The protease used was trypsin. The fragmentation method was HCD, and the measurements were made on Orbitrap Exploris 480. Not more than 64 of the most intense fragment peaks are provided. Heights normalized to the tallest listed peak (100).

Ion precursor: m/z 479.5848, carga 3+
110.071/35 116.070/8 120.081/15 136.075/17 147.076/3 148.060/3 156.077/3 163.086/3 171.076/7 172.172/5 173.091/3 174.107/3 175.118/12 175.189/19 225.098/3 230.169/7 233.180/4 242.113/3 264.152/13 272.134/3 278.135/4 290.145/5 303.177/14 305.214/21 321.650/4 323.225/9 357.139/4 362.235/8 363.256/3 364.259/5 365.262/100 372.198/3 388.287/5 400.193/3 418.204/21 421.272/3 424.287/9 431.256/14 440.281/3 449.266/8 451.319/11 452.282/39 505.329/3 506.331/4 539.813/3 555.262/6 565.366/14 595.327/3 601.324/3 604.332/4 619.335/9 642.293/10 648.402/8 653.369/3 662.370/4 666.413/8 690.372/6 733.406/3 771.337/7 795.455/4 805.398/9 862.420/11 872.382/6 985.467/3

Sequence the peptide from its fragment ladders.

The neutral mass calculated from the precursor m/z 479.5848 and charge 3+ is 1435.733 Da.

y fragments, read from the C-terminus, starting with one water and one proton (19.018):
y1 147.076: +128.058 = Q
y2 303.177: +156.101 = R
y3 418.204: +115.027 = D
y4 555.262: +137.058 = H
y5 642.293: +87.031 = S
y6 771.337: +129.044 = E
y7 872.382: +101.045 = T
y8 985.467: +113.085 = L/I
Going from the last y ion to the whole peptide (MH+): 451.27 = F with the terminal +304.21

Here is the b series, read from the N-terminus and starting from a proton (1.007):
b1 452.282: +451.275 = F with the terminal +304.21
b2 565.366: +113.084 = L/I
b3 666.413: +101.047 = T
b4 795.455: +129.042 = E

Spectrum assigned to (tmtpro)-FLTESHDRQ (calc. 1435.738 Da). The masses do not tell L from I, so that choice is not read from the ladders.

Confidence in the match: almost certain
Assignments:
ion	m/z
b1	452.282
imm(H)	110.071
y3	418.204
tag ion	305.214
imm(F)	120.081
b2	565.366
y2	303.177
y5	642.293
a1	424.287
b3	666.413
b3-18	648.402
y6	771.337
y4	555.262
y7	872.382
y4^2+	278.135
y5^2+	321.650
b4	795.455
y3-18	400.193
y1	147.076
y8	985.467